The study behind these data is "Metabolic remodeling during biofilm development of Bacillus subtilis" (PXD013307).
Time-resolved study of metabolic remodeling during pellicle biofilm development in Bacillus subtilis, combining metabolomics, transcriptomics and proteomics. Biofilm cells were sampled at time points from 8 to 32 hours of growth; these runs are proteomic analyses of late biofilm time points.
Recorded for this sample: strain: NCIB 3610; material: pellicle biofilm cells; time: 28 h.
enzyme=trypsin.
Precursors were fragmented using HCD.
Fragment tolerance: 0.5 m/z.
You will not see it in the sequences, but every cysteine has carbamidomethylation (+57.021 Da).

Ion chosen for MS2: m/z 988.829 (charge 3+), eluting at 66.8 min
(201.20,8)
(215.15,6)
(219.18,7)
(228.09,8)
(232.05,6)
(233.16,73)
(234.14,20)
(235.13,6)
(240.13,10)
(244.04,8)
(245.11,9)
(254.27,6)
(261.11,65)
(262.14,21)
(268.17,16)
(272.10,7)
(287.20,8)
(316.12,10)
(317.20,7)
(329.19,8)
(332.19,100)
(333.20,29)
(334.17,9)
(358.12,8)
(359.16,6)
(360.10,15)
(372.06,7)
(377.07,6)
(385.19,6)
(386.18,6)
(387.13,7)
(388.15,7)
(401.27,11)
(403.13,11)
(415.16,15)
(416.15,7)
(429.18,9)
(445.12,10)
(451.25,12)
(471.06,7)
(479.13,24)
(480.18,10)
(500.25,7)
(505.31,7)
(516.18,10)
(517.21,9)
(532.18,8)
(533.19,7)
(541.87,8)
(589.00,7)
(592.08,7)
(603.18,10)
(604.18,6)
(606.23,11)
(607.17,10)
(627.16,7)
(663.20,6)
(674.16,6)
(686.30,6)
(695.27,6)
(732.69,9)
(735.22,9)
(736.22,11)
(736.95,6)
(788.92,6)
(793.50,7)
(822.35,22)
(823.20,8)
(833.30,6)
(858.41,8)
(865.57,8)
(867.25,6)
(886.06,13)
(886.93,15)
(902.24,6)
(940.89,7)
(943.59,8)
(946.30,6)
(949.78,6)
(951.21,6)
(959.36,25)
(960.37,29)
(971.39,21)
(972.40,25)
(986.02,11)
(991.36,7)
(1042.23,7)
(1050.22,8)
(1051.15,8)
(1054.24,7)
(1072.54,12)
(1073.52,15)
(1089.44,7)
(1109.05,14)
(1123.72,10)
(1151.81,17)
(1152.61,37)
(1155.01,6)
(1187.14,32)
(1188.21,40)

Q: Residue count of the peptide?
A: Its length is 27 residues.

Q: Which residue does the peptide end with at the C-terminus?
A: Glycine, symbol G.

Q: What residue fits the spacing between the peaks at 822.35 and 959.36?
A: Measured gap 137.01 versus residue mass 137.06: a match to histidine (H).

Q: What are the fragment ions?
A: y2 +RG at 232.05 | y6 at 606.23 | y7 +E at 735.22 | y8 +S at 822.35 | y9 +H at 959.36 | y10 +I at 1072.54 | y14^2+ at 736.22 | y16^2+ +WI at 886.06 | y18^2+ +AE at 986.02 | y21^2+ +SDE at 1151.81 | y22^2+ +A at 1187.14 | b2 +M[+15.9949]I at 261.11 | b3 +A at 332.19 | b4 +F at 479.13 | a2 at 233.16 | a4 at 451.25 | b4 13C at 480.18 | y8 13C at 823.20

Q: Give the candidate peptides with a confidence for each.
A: M[+15.9949]IAFLASDEAEWITGQIIHSEGGFIRG (confidence 0.99)

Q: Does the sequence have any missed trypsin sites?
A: 1; cleavage was missed after R26.